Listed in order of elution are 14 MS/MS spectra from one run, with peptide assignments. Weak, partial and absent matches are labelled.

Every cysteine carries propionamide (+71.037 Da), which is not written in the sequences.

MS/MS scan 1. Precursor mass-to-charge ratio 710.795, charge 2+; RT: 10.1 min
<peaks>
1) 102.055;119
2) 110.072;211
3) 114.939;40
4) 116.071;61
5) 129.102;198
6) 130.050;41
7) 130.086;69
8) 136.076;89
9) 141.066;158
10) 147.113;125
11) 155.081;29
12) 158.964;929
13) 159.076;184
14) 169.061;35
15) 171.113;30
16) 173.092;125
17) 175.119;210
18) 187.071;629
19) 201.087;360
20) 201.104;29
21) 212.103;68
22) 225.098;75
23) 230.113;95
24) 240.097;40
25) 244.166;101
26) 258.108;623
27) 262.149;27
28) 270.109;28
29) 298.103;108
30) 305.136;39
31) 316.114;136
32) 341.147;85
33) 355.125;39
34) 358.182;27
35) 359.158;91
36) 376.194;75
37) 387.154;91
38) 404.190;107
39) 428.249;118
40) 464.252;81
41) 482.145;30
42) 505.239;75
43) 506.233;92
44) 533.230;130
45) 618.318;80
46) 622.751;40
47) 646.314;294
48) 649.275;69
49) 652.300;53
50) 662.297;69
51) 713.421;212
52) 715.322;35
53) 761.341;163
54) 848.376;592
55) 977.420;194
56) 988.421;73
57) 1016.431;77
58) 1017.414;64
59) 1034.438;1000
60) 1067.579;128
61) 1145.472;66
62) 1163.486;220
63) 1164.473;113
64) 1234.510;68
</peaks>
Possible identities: no peptide assigned

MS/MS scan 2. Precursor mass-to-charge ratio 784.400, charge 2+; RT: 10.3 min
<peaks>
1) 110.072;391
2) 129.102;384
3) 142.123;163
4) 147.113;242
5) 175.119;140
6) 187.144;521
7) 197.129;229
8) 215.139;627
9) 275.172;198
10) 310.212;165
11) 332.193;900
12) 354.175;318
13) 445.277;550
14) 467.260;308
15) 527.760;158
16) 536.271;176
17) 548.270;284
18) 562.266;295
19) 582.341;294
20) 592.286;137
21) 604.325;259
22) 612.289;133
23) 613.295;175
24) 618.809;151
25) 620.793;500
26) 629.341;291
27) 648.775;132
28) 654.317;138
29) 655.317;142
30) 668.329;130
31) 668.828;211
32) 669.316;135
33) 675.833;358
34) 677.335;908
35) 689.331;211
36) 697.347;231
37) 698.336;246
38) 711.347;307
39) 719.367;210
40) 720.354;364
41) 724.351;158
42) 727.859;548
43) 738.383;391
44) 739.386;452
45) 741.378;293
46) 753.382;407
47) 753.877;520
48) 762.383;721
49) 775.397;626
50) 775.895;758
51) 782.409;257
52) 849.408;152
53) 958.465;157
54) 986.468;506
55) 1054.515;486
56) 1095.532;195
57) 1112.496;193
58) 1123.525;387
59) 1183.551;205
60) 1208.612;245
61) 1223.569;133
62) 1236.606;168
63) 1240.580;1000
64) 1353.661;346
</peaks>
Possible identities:
1. LTIGEGQQHHLGGAK with a sodium ion in place of a proton (+21.982 Da); the site is not settled - 90%
Assigned peaks: 147.113 -> y1, 275.172 -> y3, 332.193 -> y4, 445.277 -> y5, 582.341 -> y6, 1183.551 -> y11, 592.286 -> y11^2+, 1240.580 -> y12, 620.793 -> y12^2+, 1353.661 -> y13, 677.335 -> y13^2+, 727.859 -> y14^2+, 215.139 -> b2, 536.271 -> b5, 849.408 -> b8, 986.468 -> b9, 1123.525 -> b10, 562.266 -> b10^2+, 1236.606 -> b11, 618.809 -> b11^2+, 675.833 -> b13^2+, 711.347 -> b14^2+, 129.102 -> y1-H2O, 668.329 -> y13-H2O^2+, 668.828 -> y13-NH3^2+, 197.129 -> b2-H2O, 310.212 -> b3-H2O, 187.144 -> a2, 958.465 -> a9, 1095.532 -> a10, 1208.612 -> a11, 775.397 -> precursor-H2O^2+, 775.895 -> precursor-NH3^2+, 110.072 -> immonium H

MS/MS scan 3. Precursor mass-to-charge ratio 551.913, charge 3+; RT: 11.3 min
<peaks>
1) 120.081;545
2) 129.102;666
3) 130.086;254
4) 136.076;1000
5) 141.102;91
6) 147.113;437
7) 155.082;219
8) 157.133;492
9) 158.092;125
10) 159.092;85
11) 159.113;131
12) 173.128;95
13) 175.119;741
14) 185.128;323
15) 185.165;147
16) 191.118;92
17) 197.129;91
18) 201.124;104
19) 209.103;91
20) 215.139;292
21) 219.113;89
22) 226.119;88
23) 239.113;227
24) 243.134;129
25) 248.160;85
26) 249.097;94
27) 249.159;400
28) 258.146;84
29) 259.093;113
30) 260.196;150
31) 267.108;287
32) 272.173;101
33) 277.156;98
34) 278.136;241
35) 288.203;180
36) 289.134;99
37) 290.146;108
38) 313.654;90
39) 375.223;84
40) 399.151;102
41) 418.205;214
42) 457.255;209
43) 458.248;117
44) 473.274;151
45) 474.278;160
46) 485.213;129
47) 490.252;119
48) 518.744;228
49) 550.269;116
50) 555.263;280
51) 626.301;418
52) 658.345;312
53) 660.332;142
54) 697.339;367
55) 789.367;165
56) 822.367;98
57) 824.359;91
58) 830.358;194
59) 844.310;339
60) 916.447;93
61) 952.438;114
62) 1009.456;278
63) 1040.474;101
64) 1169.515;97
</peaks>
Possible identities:
1. HEAFES(fo)DLAAHQDR - 90%
Assigned peaks: 175.119 -> y1, 290.146 -> y2, 418.205 -> y3, 555.263 -> y4, 278.136 -> y4^2+, 626.301 -> y5, 313.654 -> y5^2+, 697.339 -> y6, 1040.474 -> y9, 1169.515 -> y10, 267.108 -> b2, 485.213 -> b4, 844.310 -> b7, 158.092 -> y1-NH3, 249.097 -> b2-H2O, 239.113 -> a2, 120.081 -> immonium F

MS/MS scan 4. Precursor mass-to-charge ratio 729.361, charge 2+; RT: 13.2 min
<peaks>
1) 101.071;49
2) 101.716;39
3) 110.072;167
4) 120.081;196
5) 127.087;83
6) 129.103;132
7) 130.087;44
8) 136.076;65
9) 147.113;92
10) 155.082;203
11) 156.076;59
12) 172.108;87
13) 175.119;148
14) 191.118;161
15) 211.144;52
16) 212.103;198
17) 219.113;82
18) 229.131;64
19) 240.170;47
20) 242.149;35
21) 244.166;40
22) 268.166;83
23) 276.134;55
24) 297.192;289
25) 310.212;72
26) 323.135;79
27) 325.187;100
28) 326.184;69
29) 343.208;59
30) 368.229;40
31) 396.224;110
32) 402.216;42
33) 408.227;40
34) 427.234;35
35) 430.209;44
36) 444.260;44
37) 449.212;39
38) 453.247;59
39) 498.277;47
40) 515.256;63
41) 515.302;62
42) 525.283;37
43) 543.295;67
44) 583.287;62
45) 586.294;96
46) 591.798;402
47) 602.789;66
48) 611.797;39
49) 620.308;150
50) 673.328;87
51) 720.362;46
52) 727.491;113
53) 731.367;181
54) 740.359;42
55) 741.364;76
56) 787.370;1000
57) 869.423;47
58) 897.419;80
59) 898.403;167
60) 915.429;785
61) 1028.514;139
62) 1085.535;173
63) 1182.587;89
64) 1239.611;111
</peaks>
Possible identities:
1. AFGPGLQGGSAGS(fo)PAR - 85%
2. something unlisted - 15%
Assigned peaks: 175.119 -> y1, 343.208 -> y3, 515.256 -> y5, 586.294 -> y6, 673.328 -> y7, 787.370 -> y9, 915.429 -> y10, 1028.514 -> y11, 1085.535 -> y12, 1182.587 -> y13, 591.798 -> y13^2+, 1239.611 -> y14, 620.308 -> y14^2+, 219.113 -> b2, 276.134 -> b3, 430.209 -> b5, 543.295 -> b6, 229.131 -> y2-NH3, 326.184 -> y3-NH3, 897.419 -> y10-H2O, 898.403 -> y10-NH3, 449.212 -> y10-H2O^2+, 583.287 -> y13-NH3^2+, 611.797 -> y14-NH3^2+, 525.283 -> b6-H2O, 191.118 -> a2, 402.216 -> a5, 515.302 -> a6, 720.362 -> precursor-H2O^2+, 127.087 -> int(GP-CO), 155.082 -> int(GP), 212.103 -> int(GPG), 242.149 -> int(LQ), 268.166 -> int(PGL), 325.187 -> int(GPGL), 396.224 -> int(PGLQ), 453.247 -> int(PGLQG), 101.071 -> immonium Q, 120.081 -> immonium F

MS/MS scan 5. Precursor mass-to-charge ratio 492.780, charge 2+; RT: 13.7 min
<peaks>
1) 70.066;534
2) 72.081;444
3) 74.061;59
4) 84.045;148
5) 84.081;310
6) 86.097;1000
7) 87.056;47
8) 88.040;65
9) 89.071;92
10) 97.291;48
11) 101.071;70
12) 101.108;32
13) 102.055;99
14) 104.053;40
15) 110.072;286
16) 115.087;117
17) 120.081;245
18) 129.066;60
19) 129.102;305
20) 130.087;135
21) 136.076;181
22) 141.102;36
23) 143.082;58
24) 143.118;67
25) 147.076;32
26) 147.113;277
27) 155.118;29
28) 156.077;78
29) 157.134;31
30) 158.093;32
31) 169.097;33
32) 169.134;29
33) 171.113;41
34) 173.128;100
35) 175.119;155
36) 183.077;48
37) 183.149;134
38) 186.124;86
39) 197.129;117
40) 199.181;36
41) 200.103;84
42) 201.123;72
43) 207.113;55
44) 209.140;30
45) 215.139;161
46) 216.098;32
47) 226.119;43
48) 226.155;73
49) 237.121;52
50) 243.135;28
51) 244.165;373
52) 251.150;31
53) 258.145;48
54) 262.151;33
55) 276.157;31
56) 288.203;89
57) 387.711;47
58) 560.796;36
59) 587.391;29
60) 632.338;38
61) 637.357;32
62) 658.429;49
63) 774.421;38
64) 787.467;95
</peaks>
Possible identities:
1. PIHFTIEK - 45%
2. something unlisted - 55%
Assigned peaks: 147.113 -> y1, 276.157 -> y2, 637.357 -> y5, 774.421 -> y6, 387.711 -> y6^2+, 129.102 -> y1-H2O, 130.087 -> y1-NH3, 258.145 -> y2-H2O, 183.149 -> a2, 70.066 -> immonium P, 74.061 -> immonium T, 84.045 -> immonium E-H2O, 84.081 -> immonium K-NH3, 86.097 -> immonium L/I, 101.108 -> immonium K, 102.055 -> immonium E, 110.072 -> immonium H, 120.081 -> immonium F

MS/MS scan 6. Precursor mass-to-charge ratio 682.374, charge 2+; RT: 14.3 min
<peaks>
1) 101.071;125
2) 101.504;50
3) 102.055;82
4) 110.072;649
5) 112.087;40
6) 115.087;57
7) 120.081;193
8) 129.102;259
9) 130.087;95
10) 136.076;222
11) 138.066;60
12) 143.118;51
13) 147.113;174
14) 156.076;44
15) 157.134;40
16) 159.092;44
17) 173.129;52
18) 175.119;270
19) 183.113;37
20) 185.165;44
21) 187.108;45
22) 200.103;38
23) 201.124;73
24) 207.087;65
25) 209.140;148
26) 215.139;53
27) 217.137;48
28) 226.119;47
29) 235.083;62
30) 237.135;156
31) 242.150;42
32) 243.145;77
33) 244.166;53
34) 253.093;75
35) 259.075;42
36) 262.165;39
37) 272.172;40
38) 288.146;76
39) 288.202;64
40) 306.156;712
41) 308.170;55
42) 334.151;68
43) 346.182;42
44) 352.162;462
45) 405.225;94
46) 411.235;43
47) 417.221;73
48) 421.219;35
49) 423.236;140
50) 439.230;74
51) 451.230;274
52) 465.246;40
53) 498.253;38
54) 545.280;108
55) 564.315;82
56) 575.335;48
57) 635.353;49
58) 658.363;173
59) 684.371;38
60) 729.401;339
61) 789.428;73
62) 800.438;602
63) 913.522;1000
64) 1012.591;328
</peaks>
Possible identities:
1. VS(fo)HVLAALQAGNR - 55%
2. (fo)-VSHVLAALQAGNR - 35%
3. something unlisted - 10%
The peaks do not settle the modification site.
Assigned peaks (top candidate): 175.119 -> y1, 346.182 -> y3, 417.221 -> y4, 545.280 -> y5, 658.363 -> y6, 729.401 -> y7, 800.438 -> y8, 913.522 -> y9, 1012.591 -> y10, 352.162 -> b3, 451.230 -> b4, 564.315 -> b5, 635.353 -> b6, 334.151 -> b3-H2O, 187.108 -> a2, 423.236 -> a4, 200.103 -> int(QA), 209.140 -> int(HV-CO), 235.083 -> int(S(fo)H-H2O), 237.135 -> int(HV), 242.150 -> int(LQ), 253.093 -> int(S(fo)H), 465.246 -> int(S(fo)HVL), 101.071 -> immonium Q, 110.072 -> immonium H, 112.087 -> immonium R-NH3

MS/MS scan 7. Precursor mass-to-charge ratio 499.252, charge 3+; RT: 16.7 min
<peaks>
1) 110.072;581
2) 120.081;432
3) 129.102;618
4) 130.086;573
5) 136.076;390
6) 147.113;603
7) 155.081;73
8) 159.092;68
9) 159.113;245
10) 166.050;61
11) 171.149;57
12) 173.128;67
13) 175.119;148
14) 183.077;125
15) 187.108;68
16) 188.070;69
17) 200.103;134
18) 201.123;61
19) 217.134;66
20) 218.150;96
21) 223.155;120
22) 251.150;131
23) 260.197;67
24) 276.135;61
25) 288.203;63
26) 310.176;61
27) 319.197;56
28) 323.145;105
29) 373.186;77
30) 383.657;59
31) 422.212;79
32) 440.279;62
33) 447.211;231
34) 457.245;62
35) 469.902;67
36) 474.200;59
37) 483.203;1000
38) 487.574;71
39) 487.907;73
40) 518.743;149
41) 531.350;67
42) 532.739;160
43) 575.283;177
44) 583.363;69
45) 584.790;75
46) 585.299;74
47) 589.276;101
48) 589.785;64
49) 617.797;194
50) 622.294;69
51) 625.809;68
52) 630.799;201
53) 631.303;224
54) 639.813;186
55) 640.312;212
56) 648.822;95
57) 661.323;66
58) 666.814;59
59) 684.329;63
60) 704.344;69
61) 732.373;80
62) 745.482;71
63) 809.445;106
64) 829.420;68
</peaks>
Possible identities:
1. AQQVSQGLDVLTAK plus a calcium ion in place of two protons (+37.947 Da), site not determined - 90%
Assigned peaks: 147.113 -> y1, 218.150 -> y2, 319.197 -> y3, 531.350 -> y5, 684.329 -> y6, 584.790 -> y11^2+, 648.822 -> y12^2+, 200.103 -> b2, 129.102 -> y1-H2O, 130.086 -> y1-NH3, 201.123 -> y2-NH3, 640.312 -> y12-NH3^2+, 704.344 -> y13-NH3^2+, 183.077 -> b2-NH3

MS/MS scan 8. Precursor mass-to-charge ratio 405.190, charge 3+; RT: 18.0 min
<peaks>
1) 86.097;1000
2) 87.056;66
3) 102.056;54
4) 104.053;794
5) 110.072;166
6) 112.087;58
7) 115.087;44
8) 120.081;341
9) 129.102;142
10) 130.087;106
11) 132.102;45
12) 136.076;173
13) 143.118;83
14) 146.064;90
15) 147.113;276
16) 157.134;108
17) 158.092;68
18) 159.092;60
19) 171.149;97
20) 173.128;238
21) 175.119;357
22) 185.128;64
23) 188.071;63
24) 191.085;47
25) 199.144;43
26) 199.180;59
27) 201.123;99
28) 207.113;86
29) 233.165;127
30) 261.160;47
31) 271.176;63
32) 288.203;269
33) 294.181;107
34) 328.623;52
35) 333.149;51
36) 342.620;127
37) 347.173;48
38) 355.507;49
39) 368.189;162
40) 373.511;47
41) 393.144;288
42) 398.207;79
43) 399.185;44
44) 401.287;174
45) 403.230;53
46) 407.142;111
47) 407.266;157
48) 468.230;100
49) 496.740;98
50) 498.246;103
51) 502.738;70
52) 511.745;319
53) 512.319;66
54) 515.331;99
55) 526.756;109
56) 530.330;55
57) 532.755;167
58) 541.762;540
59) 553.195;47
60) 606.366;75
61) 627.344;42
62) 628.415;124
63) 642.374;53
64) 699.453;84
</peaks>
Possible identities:
1. MSAEINEIIR with a calcium ion in place of two protons (+37.947 Da) (unlocalised) - 90%
Assigned peaks: 175.119 -> y1, 288.203 -> y2, 401.287 -> y3, 398.207 -> y6^2+, 498.246 -> y8^2+, 541.762 -> y9^2+, 158.092 -> y1-NH3, 271.176 -> y2-NH3, 333.149 -> y5-NH3^2+, 532.755 -> y9-H2O^2+, 191.085 -> a2, 399.185 -> precursor-H2O^3+, 86.097 -> immonium L/I, 87.056 -> immonium N, 102.056 -> immonium E, 104.053 -> immonium M, 112.087 -> immonium R-NH3

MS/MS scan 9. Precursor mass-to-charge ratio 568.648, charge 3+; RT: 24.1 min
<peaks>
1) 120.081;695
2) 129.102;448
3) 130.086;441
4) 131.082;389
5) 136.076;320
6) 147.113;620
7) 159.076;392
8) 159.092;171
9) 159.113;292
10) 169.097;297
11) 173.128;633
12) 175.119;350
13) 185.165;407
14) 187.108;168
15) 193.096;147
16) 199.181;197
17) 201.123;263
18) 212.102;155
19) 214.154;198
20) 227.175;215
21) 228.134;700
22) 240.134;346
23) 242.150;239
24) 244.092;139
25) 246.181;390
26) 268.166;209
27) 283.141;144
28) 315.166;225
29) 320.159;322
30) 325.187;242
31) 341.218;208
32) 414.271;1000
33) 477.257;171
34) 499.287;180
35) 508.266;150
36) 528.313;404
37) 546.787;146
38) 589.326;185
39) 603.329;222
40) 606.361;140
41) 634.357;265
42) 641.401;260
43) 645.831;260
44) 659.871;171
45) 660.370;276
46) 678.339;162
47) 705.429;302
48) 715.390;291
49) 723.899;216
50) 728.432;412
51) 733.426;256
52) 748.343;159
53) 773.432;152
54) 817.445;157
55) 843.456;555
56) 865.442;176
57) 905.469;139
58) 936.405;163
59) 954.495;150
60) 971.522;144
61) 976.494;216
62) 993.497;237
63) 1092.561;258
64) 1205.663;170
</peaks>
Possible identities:
1. ASVQLLVQDSLNPAVK with a sodium ion in place of a proton (+21.982 Da) (unlocalised) - 90%
Assigned peaks: 147.113 -> y1, 246.181 -> y2, 159.113 -> y3^2+, 414.271 -> y4, 528.313 -> y5, 641.401 -> y6, 728.432 -> y7, 865.442 -> y8, 993.497 -> y9, 1092.561 -> y10, 546.787 -> y10^2+, 603.329 -> y11^2+, 659.871 -> y12^2+, 723.899 -> y13^2+, 773.432 -> y14^2+, 159.076 -> b2, 499.287 -> b5, 129.102 -> y1-H2O, 130.086 -> y1-NH3, 715.390 -> y13-NH3^2+, 240.134 -> b3-H2O, 131.082 -> a2, 169.097 -> int(PA), 173.128 -> int(SL-CO), 187.108 -> int(SV), 199.181 -> int(LL-CO), 201.123 -> int(SL), 212.102 -> int(NP), 214.154 -> int(QL-CO), 227.175 -> int(LL), 228.134 -> int(VQ), 242.150 -> int(QL), 268.166 -> int(PAV), 283.141 -> int(NPA), 315.166 -> int(SVQ), 325.187 -> int(LNP), 341.218 -> int(VQL), 660.370 -> y12^2+ iso1

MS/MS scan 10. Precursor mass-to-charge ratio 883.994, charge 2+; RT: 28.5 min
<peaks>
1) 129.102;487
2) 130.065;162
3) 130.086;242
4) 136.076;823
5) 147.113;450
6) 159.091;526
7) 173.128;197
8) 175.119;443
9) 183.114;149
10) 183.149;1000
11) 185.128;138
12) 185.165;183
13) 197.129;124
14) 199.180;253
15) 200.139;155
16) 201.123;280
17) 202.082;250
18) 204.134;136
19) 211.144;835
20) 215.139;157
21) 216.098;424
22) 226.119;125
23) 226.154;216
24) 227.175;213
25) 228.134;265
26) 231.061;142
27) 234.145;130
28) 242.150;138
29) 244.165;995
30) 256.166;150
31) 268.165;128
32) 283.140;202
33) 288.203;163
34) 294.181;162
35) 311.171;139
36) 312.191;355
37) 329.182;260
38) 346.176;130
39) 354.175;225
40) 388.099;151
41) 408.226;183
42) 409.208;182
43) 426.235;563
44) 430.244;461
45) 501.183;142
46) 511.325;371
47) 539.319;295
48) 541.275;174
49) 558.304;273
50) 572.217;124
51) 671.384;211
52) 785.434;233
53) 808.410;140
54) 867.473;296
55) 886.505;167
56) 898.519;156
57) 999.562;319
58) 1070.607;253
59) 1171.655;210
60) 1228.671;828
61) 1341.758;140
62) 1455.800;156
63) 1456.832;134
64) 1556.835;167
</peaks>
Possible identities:
1. PLTNLGTATLNIQWPK - 99%
Assigned peaks: 147.113 -> y1, 244.165 -> y2, 430.244 -> y3, 558.304 -> y4, 671.384 -> y5, 785.434 -> y6, 898.519 -> y7, 999.562 -> y8, 1070.607 -> y9, 1171.655 -> y10, 1228.671 -> y11, 1341.758 -> y12, 1455.800 -> y13, 1556.835 -> y14, 211.144 -> b2, 312.191 -> b3, 426.235 -> b4, 539.319 -> b5, 129.102 -> y1-H2O, 130.086 -> y1-NH3, 226.154 -> y2-H2O, 541.275 -> y4-NH3, 294.181 -> b3-H2O, 408.226 -> b4-H2O, 409.208 -> b4-NH3, 183.149 -> a2, 511.325 -> a5, 197.129 -> int(LT-H2O), 200.139 -> int(NL-CO), 215.139 -> int(LT), 216.098 -> int(TN), 228.134 -> int(NL), 242.150 -> int(IQ), 311.171 -> int(LTN-H2O), 329.182 -> int(LTN), 159.091 -> immonium W

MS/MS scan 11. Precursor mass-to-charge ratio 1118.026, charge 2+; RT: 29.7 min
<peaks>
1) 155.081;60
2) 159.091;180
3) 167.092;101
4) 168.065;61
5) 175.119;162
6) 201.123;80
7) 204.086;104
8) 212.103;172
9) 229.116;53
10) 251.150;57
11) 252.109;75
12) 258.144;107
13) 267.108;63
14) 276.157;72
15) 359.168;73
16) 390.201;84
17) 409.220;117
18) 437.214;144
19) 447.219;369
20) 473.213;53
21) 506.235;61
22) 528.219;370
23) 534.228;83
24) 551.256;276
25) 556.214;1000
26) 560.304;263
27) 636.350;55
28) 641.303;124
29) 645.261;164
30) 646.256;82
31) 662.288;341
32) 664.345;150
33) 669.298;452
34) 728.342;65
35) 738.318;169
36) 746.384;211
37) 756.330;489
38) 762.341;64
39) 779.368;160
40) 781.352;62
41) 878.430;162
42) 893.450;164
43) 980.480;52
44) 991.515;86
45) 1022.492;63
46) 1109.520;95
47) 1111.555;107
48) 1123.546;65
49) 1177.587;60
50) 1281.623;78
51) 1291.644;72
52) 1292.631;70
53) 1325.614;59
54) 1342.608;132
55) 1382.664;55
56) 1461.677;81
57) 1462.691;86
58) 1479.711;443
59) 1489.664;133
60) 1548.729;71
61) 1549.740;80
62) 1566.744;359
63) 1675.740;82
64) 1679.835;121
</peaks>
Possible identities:
1. (fo)-EGFGHLSPTGTTEFWLGNEK - 85%
2. something unlisted - 15%
Assigned peaks: 276.157 -> y2, 390.201 -> y3, 447.219 -> y4, 560.304 -> y5, 746.384 -> y6, 893.450 -> y7, 1022.492 -> y8, 1123.546 -> y9, 1281.623 -> y11, 641.303 -> y11^2+, 1382.664 -> y12, 1479.711 -> y13, 1566.744 -> y14, 1679.835 -> y15, 556.214 -> b5, 669.298 -> b6, 756.330 -> b7, 506.235 -> b10^2+, 1342.608 -> b13, 1489.664 -> b14, 1675.740 -> b15, 258.144 -> y2-H2O, 1462.691 -> y13-NH3, 1548.729 -> y14-H2O, 1549.740 -> y14-NH3, 738.318 -> b7-H2O, 528.219 -> a5, 1109.520 -> precursor-NH3^2+, 201.123 -> int(LS), 251.150 -> int(HL), 159.091 -> immonium W

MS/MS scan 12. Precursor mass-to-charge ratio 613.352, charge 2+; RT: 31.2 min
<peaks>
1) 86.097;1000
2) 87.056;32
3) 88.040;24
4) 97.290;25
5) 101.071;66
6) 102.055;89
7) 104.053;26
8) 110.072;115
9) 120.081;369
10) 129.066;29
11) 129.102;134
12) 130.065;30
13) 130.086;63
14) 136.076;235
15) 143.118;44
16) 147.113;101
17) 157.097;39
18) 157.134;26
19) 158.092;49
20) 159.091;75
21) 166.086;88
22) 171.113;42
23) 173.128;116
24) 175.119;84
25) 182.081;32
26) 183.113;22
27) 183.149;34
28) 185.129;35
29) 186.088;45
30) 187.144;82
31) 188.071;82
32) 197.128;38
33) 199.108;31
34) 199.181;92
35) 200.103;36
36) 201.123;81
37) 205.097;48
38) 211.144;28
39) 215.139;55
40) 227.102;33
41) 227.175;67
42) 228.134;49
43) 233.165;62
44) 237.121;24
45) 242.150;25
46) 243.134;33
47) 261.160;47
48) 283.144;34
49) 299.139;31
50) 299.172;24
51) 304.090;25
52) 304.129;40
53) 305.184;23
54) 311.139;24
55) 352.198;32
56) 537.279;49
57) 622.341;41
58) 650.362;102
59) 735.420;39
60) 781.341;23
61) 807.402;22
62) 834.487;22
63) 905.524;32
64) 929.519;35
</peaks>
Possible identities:
1. NAITHLPLSIF - 35%
2. something unlisted - 65%
Assigned peaks: 166.086 -> y1, 186.088 -> b2, 299.172 -> b3, 537.279 -> b5, 650.362 -> b6, 261.160 -> y2-H2O, 929.519 -> b9-H2O, 87.056 -> a1, 158.092 -> a2, 157.134 -> int(AI-CO), 173.128 -> int(LS-CO), 183.113 -> int(LS-H2O), 183.149 -> int(LP-CO), 185.129 -> int(AI), 187.144 -> int(IT-CO), 197.128 -> int(IT-H2O), 201.123 -> int(LS), 211.144 -> int(LP), 215.139 -> int(IT), 352.198 -> int(ITH), 86.097 -> immonium L/I, 110.072 -> immonium H, 120.081 -> immonium F

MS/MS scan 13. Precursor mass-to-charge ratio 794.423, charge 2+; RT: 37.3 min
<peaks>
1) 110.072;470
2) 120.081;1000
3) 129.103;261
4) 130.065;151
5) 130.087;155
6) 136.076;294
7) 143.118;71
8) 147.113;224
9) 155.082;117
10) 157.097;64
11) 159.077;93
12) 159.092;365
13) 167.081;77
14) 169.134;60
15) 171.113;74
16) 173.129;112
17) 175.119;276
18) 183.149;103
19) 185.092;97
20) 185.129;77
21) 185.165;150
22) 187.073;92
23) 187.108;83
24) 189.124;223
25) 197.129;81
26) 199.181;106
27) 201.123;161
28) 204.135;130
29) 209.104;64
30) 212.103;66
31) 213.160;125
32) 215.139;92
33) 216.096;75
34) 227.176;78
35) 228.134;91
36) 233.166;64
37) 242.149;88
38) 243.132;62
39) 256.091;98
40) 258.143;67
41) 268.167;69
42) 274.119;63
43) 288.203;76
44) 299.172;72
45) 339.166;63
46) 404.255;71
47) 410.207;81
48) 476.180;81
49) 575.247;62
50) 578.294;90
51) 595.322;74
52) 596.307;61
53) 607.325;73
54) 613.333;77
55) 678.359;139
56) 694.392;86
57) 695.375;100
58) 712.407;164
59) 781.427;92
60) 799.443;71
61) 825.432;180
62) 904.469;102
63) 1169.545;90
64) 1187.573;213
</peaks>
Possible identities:
1. QGLGASVVSWSDVIVA - 90%
Assigned peaks: 189.124 -> y2, 299.172 -> b3, 613.333 -> b7, 712.407 -> b8, 799.443 -> b9, 1187.573 -> b12, 171.113 -> y2-H2O, 339.166 -> b4-NH3, 410.207 -> b5-NH3, 595.322 -> b7-H2O, 596.307 -> b7-NH3, 694.392 -> b8-H2O, 695.375 -> b8-NH3, 781.427 -> b9-H2O, 1169.545 -> b12-H2O, 228.134 -> int(GLG), 242.149 -> int(LGA), 258.143 -> int(ASV), 476.180 -> int(SWSD), 159.092 -> immonium W

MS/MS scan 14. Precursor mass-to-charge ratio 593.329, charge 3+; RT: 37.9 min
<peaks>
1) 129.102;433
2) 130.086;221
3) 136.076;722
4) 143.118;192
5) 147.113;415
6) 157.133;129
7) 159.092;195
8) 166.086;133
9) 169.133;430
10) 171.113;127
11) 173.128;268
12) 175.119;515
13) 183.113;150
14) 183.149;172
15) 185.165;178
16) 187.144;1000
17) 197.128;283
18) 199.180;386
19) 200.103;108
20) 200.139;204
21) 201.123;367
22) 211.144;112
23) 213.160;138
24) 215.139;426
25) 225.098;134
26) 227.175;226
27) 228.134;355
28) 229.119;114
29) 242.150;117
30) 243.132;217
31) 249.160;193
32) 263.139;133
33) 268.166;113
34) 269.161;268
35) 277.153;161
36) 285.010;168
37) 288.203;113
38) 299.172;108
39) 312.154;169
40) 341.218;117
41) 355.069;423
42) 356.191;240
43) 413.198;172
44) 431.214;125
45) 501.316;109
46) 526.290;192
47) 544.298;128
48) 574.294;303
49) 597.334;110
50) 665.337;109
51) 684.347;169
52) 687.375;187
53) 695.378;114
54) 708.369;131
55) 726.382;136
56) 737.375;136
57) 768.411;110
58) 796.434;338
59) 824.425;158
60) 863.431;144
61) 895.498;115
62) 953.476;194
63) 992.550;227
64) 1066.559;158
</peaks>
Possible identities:
1. TIESILEPVAQQISHL - 99%
Assigned peaks: 269.161 -> y2, 356.191 -> y3, 597.334 -> y5, 299.172 -> y5^2+, 796.434 -> y7, 895.498 -> y8, 992.550 -> y9, 215.139 -> b2, 431.214 -> b4, 544.298 -> b5, 708.369 -> y6-NH3, 197.128 -> b2-H2O, 413.198 -> b4-H2O, 526.290 -> b5-H2O, 768.411 -> b7-H2O, 187.144 -> a2, 268.166 -> int(PVA)

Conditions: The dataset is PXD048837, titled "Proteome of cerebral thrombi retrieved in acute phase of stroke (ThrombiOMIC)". Source species: Homo sapiens. Thrombi homogenized in urea/thiourea/DDM/DTT lysis buffer, 100 µg protein short-run on urea PAGE, gel cut at 40 kDa, in-gel trypsin digestion; nanoLC (EASY-Spray C18, 120 min gradient) on Q Exactive Plus, label-free DDA. Conditions of this sample: material: cerebral thrombus; clinical group: acute ischemic stroke with large vessel occlusion; treatment: mechanical thrombectomy; extract: gel portion 130-40 kDa, in-gel tryptic digest. Proteolysis was carried out with trypsin. MS/MS fragmentation: HCD.